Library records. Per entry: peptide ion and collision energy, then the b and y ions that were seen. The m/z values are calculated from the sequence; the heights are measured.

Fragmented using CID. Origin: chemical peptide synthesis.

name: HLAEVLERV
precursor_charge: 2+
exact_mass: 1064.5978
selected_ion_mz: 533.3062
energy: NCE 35
peakList:
  - {mz: 226.119, intensity: 1, label: "b4^2+"}
  - {mz: 251.150, intensity: 487, label: "b2"}
  - {mz: 274.187, intensity: 33, label: "y2"}
  - {mz: 322.187, intensity: 32, label: "b3"}
  - {mz: 332.195, intensity: 1, label: "b6^2+"}
  - {mz: 372.716, intensity: 1, label: "y6^2+"}
  - {mz: 396.716, intensity: 2, label: "b7^2+"}
  - {mz: 403.230, intensity: 32, label: "y3"}
  - {mz: 408.235, intensity: 1, label: "y7^2+"}
  - {mz: 451.230, intensity: 57, label: "b4"}
  - {mz: 474.767, intensity: 197, label: "b8^2+"}
  - {mz: 516.314, intensity: 103, label: "y4"}
  - {mz: 550.298, intensity: 48, label: "b5"}
  - {mz: 615.382, intensity: 118, label: "y5"}
  - {mz: 663.382, intensity: 26, label: "b6"}
  - {mz: 744.425, intensity: 165, label: "y6"}
  - {mz: 792.425, intensity: 28, label: "b7"}
  - {mz: 815.462, intensity: 999, label: "y7"}
  - {mz: 928.546, intensity: 168, label: "y8"}
  - {mz: 948.526, intensity: 3, label: "b8"}

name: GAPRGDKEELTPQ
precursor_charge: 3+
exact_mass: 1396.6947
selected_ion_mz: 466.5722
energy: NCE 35
peakList:
  - {mz: 129.066, intensity: 1, label: "b2"}
  - {mz: 147.076, intensity: 24, label: "y1"}
  - {mz: 191.614, intensity: 1, label: "b4^2+"}
  - {mz: 226.119, intensity: 14, label: "b3"}
  - {mz: 244.129, intensity: 258, label: "y2"}
  - {mz: 277.638, intensity: 3, label: "b6^2+"}
  - {mz: 341.685, intensity: 4, label: "b7^2+"}
  - {mz: 345.177, intensity: 44, label: "y3"}
  - {mz: 382.220, intensity: 7, label: "b4"}
  - {mz: 406.206, intensity: 13, label: "b8^2+"}
  - {mz: 422.724, intensity: 1, label: "y7^2+"}
  - {mz: 439.241, intensity: 4, label: "b5"}
  - {mz: 458.261, intensity: 5, label: "y4"}
  - {mz: 470.728, intensity: 7, label: "b9^2+"}
  - {mz: 508.748, intensity: 1, label: "y9^2+"}
  - {mz: 527.270, intensity: 80, label: "b10^2+"}
  - {mz: 554.268, intensity: 14, label: "b6"}
  - {mz: 577.794, intensity: 999, label: "b11^2+"}
  - {mz: 586.799, intensity: 5, label: "y10^2+"}
  - {mz: 587.304, intensity: 5, label: "y5"}
  - {mz: 626.320, intensity: 119, label: "b12^2+"}
  - {mz: 635.325, intensity: 117, label: "y11^2+"}
  - {mz: 670.844, intensity: 1, label: "y12^2+"}
  - {mz: 682.363, intensity: 6, label: "b7"}
  - {mz: 716.346, intensity: 1, label: "y6"}
  - {mz: 811.406, intensity: 1, label: "b8"}
  - {mz: 844.441, intensity: 1, label: "y7"}
  - {mz: 940.448, intensity: 1, label: "b9"}
  - {mz: 959.468, intensity: 1, label: "y8"}
  - {mz: 1016.490, intensity: 1, label: "y9"}
  - {mz: 1053.532, intensity: 4, label: "b10"}
  - {mz: 1154.580, intensity: 1, label: "b11"}

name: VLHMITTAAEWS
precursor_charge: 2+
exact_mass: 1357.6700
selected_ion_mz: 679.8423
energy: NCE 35
peakList:
  - {mz: 213.160, intensity: 3, label: "b2"}
  - {mz: 292.129, intensity: 235, label: "y2"}
  - {mz: 348.199, intensity: 4, label: "b6^2+"}
  - {mz: 350.219, intensity: 22, label: "b3"}
  - {mz: 421.172, intensity: 50, label: "y3"}
  - {mz: 434.241, intensity: 25, label: "b8^2+"}
  - {mz: 469.760, intensity: 26, label: "b9^2+"}
  - {mz: 481.259, intensity: 21, label: "b4"}
  - {mz: 492.209, intensity: 63, label: "y4"}
  - {mz: 534.281, intensity: 95, label: "b10^2+"}
  - {mz: 563.246, intensity: 51, label: "y5"}
  - {mz: 573.766, intensity: 32, label: "y10^2+"}
  - {mz: 594.343, intensity: 135, label: "b5"}
  - {mz: 627.321, intensity: 910, label: "b11^2+"}
  - {mz: 630.308, intensity: 7, label: "y11^2+"}
  - {mz: 664.294, intensity: 54, label: "y6"}
  - {mz: 695.391, intensity: 67, label: "b6"}
  - {mz: 765.341, intensity: 86, label: "y7"}
  - {mz: 796.439, intensity: 52, label: "b7"}
  - {mz: 867.476, intensity: 192, label: "b8"}
  - {mz: 878.425, intensity: 7, label: "y8"}
  - {mz: 938.513, intensity: 330, label: "b9"}
  - {mz: 1009.466, intensity: 39, label: "y9"}
  - {mz: 1067.555, intensity: 999, label: "b10"}
  - {mz: 1146.525, intensity: 5, label: "y10"}
  - {mz: 1253.635, intensity: 3, label: "b11"}